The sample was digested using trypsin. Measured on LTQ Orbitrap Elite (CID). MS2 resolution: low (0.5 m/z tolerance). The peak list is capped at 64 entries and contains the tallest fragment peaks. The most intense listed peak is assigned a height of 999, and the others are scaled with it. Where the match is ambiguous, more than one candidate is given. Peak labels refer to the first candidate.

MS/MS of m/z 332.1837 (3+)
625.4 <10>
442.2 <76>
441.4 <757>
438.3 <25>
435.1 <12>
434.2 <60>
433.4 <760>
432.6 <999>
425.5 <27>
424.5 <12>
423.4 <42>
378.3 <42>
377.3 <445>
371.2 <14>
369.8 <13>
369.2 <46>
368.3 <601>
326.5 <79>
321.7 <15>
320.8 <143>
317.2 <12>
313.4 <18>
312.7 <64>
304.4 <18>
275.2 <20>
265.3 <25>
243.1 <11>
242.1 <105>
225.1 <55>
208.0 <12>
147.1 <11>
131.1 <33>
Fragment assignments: 275.2: y_2 +KK, 438.3: y_3 +Y, 312.7: y_4++ +W, 377.3: y_5++ +E, 441.4: y_6++ +Q, 242.1: b_2 +LQ, 368.3: y_5-H2O++, 225.1: b_2-NH3, 326.5: prec-H2O+++
Sequence: LQEWYKK (99%)
Mods: none
Formula: C48H71N11O12
Precursor mass error: +0.9 ppm
Share of listed intensity explained: 47%
Cleavages seen: 5 of 6
Residues the ladder does not order: none